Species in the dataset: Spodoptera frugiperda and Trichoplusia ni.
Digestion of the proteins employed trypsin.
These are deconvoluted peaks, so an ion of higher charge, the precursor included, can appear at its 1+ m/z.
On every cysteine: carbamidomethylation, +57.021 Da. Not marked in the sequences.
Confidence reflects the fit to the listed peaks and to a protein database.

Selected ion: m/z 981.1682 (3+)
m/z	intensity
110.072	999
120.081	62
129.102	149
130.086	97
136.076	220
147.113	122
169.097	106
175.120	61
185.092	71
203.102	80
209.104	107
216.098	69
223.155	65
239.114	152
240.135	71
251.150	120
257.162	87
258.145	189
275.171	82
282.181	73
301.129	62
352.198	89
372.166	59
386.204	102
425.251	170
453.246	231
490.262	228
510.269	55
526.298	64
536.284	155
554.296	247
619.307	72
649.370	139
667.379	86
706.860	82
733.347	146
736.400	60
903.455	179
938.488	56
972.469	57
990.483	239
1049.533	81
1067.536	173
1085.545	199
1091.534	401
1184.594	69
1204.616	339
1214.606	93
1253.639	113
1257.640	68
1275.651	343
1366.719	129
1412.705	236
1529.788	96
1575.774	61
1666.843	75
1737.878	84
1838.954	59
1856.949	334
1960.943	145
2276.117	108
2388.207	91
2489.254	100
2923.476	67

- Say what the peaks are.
  147.113,y1
275.171,y2
490.262,y4
619.307,y5
733.347,y6
903.455,y8
990.483,y9
1091.534,y10
1204.616,y11
1275.651,y12
1412.705,y13
706.860,y13^2
1575.774,y14
1856.949,y17
2388.207,y22
2489.254,y23
203.102,b2
453.246,b4
554.296,b5
667.379,b6
1085.545,b10
1253.639,b12
1366.719,b13
1529.788,b14
1666.843,b15
1737.878,b16
129.102,y1-H2O
130.086,y1-NH3
257.162,y2-H2O
258.145,y2-NH3
386.204,y3-NH3
972.469,y9-H2O
1257.640,y12-H2O
1838.954,y17-H2O
185.092,b2-H2O
536.284,b5-H2O
649.370,b6-H2O
736.400,b7-H2O
938.488,b9-H2O
1067.536,b10-H2O
425.251,a4
526.298,a5
169.097,int(PA)
209.104,int(HA)
216.098,int(SQ)
223.155,int(LH-CO)
239.114,int(HT)
251.150,int(LH)
282.181,int(PAL)
301.129,int(YH)
352.198,int(TLH)
372.166,int(YHA)
110.072,immonium H
136.076,immonium Y

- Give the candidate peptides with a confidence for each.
  TTLHTLSTTEPALYHALTSGLNESQQK
Match confidence: almost certain
Lower-ranked matches: -

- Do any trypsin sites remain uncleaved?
  None.

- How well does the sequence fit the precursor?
  Against the calculated m/z of 981.1682, the error is 0.0 ppm.

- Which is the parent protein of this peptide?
  Importin-7 isoform X1 (LOC118279335, A0A9R0DII1, Spodoptera frugiperda), residues 999 to 1025; number of other genes with the same peptide: 1.

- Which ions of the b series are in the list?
  b2, b4, b5, b6, b10, b12, b13, b14, b15 and b16.